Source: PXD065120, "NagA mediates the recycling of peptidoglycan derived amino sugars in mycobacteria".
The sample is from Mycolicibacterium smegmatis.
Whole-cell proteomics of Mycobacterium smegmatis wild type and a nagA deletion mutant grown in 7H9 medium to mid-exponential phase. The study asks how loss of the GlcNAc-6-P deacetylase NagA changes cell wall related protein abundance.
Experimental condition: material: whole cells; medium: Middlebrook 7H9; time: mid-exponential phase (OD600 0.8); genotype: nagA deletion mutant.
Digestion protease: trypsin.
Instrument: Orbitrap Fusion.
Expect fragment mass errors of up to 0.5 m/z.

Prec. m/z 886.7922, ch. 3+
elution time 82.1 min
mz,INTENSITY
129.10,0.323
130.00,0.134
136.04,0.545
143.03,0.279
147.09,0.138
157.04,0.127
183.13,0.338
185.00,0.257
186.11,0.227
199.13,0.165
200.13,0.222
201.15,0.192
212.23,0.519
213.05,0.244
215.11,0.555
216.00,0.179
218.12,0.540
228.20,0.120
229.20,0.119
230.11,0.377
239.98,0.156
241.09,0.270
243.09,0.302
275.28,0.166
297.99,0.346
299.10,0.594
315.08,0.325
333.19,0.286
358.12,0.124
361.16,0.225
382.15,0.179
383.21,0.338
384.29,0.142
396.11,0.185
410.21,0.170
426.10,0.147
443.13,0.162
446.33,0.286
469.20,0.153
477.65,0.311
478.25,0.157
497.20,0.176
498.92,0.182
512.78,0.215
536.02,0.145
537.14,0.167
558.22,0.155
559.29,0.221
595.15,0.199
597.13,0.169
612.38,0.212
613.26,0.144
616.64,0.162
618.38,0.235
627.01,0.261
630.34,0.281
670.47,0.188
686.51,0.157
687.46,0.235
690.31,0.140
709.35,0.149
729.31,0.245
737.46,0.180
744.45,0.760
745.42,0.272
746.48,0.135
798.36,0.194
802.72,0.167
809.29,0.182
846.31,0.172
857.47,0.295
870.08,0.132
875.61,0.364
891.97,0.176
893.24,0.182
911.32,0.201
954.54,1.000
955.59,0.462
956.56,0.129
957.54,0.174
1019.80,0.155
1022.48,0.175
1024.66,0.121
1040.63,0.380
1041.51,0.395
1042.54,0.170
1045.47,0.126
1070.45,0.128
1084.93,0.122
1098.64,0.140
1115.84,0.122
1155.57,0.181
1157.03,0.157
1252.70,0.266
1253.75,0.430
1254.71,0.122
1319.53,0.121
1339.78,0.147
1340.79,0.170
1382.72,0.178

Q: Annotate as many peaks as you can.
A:
- y1, 147.09
- y2, 218.12
- y3, 333.19
- y4, 446.33
- y5, 559.29
- y6, 630.34
- y7, 687.46
- y8, 744.45
- y9, 857.47
- y10, 954.54
- y11, 1041.51
- y12, 1155.57
- y13, 1252.70
- y13++, 627.01
- y14, 1339.78
- y14++, 670.47
- b3, 315.08
- b12, 1319.53
- b15++, 809.29
- y1-H2O, 129.10
- y2-H2O, 200.13
- y6-H2O, 612.38
- b2-NH3, 241.09
- b4-H2O, 410.21
- b5-H2O, 497.20
- b8-NH3, 798.36
- a2, 230.11
- imm Y, 136.04
- y8 iso1, 745.42
- y10 iso1, 955.59
- y11 iso1, 1042.54

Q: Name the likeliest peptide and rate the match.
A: QEGISDGKLEVYSPNSPLGGALLDAK [99%]